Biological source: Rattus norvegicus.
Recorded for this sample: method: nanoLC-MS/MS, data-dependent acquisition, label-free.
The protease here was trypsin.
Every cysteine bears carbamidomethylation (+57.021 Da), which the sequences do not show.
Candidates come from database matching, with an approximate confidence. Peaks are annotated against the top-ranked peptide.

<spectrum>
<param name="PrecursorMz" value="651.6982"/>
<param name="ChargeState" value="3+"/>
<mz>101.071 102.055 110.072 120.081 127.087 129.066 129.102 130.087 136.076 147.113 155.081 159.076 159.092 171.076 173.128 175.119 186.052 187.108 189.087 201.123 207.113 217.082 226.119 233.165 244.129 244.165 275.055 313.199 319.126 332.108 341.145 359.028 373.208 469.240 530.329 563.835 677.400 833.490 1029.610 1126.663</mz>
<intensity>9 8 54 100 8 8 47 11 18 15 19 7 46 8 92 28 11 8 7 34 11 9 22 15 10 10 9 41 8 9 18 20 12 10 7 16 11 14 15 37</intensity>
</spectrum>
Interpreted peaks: y1 +R 175.119 | y4 +IIE 530.329 | y5 +F 677.400 | y7 +GV 833.490 | y9 +PV 1029.610 | y10 +P 1126.663 | y10++ 563.835 | b2 +SI 201.123 | a2 173.128 | int. GA-CO 101.071 | int. GP-CO 127.087 | int. GA 129.066 | int. GP 155.081 | int. TG 159.076 | int. PGA 226.119 | int. DK 244.129 | int. PGAD 341.145 | int. PGADK 469.240 | immonium E 102.055 | immonium F 120.081
Match: SITGPGADKPPVGVFIIER (good, 90%)
PTMs: none; Formula: C89H145N23O26; Theoretical neutral mass: 1952.0731 Da; Error: -0.2 ppm; From protein: Cadherin-1 (Cdh1, Q9R0T4); Position in protein: 195-213; Organism: Rattus norvegicus; Precursor neutral mass: 1952.073 Da; Termini: one end was not made by the enzyme; Residues whose order the peaks leave open: S1-I2, T3-K9, P11-V12, G13-V14, I16-E18